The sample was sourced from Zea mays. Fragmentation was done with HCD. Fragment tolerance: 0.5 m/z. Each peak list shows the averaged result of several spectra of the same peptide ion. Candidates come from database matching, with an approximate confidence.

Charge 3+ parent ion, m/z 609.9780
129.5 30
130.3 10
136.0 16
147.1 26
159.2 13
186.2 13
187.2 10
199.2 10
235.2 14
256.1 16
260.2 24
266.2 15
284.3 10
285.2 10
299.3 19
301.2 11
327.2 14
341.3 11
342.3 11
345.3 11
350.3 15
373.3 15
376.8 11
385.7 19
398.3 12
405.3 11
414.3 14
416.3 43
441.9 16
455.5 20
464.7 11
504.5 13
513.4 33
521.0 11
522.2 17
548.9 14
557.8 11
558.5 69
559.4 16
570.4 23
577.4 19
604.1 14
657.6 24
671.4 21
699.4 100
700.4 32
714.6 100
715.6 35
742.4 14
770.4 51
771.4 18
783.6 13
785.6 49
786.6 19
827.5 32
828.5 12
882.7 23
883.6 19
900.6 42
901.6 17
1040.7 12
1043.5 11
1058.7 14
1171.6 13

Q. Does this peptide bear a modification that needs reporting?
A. No modification to report.

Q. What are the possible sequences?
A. SGRDPGEAGTDAGVGQILK
ID confidence: almost certain

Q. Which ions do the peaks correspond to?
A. 699.4 b7, 714.6 y7, 558.5 y5, 770.4 b8, 785.6 y8, 416.3 b4, 900.6 y9, 715.6 y7 isotope, 513.4 b5 or b11-H2O²⁺, 700.4 b7 isotope, 827.5 b9, 147.1 y1, 657.6 y6, 260.2 y2, 570.4 b6, 671.4 a7, 786.6 y8 isotope, 577.4 b13-H2O²⁺, 771.4 b8 isotope, 901.6 y9 isotope, 559.4 y5 isotope, 350.3 b7²⁺, 373.3 y3, 742.4 a8, 414.3 b9²⁺, 548.9 b12-H2O²⁺, 604.1 precursor-H2O³⁺, 1058.7 y11, 1171.6 b13, 828.5 b9 isotope, 398.3 b4-H2O, 1040.7 y11-H2O, 521.0 y11-H2O²⁺, 405.3 b9-H2O²⁺, 464.7 b10²⁺, 301.2 b3, 557.8 b12²⁺, 1043.5 b11, 284.3 b3-NH3

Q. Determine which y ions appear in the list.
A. y1, y2, y3, y5, y6, y7, y8, y9 and y11.

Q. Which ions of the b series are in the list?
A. b3, b4, b6, b7, b8, b9, b10, b11, b12 and b13.